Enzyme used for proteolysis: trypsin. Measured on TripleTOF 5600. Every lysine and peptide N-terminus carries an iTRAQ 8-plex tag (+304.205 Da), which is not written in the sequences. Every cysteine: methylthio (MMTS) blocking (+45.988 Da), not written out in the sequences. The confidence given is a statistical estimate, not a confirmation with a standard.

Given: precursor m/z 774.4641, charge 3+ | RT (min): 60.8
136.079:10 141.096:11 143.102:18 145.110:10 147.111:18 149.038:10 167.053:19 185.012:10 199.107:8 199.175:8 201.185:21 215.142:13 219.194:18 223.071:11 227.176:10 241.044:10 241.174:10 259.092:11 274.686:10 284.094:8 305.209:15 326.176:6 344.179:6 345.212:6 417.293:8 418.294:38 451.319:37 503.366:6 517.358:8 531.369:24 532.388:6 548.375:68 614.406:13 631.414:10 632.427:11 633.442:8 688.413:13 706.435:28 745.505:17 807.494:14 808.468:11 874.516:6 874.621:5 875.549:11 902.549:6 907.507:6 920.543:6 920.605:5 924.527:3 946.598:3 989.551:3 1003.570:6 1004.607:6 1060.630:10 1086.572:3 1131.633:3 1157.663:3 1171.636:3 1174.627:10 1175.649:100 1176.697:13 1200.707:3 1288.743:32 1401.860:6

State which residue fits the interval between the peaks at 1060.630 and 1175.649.
Gap: 115.019 | Match: aspartate (D) | Residue mass: 115.027

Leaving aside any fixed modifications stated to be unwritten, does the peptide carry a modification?
Negative.

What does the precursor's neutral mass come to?
Subtract 1.00728 from the m/z and multiply the result by 3: 2320.370 Da.

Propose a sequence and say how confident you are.
IITLEEGDIILTGTPK
Assignment confidence: secure
Competing matches: n/a

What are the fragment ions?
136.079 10 ?
141.096 11 ?
143.102 18 ?
145.110 10 ?
147.111 18 ?
149.038 10 ?
167.053 19 ?
185.012 10 ?
199.107 8 internal TP
199.175 8 ?
201.185 21 ?
215.142 13 ?
219.194 18 ?
223.071 11 ?
227.176 10 internal II
241.044 10 ?
241.174 10 ?
259.092 11 internal EE
274.686 10 y2++
284.094 8 ?
305.209 15 ?
326.176 6 ?
344.179 6 ?
345.212 6 y4-NH3++
417.293 8 ?
418.294 38 b1
451.319 37 y1
503.366 6 ?
517.358 8 ?
531.369 24 ?
532.388 6 ?
548.375 68 y2
614.406 13 ?
631.414 10 y3-H2O
632.427 11 b3
633.442 8 ?
688.413 13 ?
706.435 28 y4
745.505 17 b4
807.494 14 y5
808.468 11 ?
874.516 6 ?
874.621 5 ?
875.549 11 ?
902.549 6 y6-H2O
907.507 6 ?
920.543 6 ?
920.605 5 ?
924.527 3 ?
946.598 3 ?
989.551 3 ?
1003.570 6 ?
1004.607 6 ?
1060.630 10 b7
1086.572 3 ?
1131.633 3 ?
1157.663 3 ?
1171.636 3 ?
1174.627 10 ?
1175.649 100 b8
1176.697 13 ?
1200.707 3 ?
1288.743 32 b9
1401.860 6 ?

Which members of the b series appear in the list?
b1, b3, b4, b7, b8 and b9.

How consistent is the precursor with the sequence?
Theoretical m/z 774.4644; mass error -0.4 ppm.

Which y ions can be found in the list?
y1, y2, y4 and y5.

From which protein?
Oxaloacetate tautomerase FAHD1, mitochondrial (FAHD1, Q6P587), residues 176 to 191.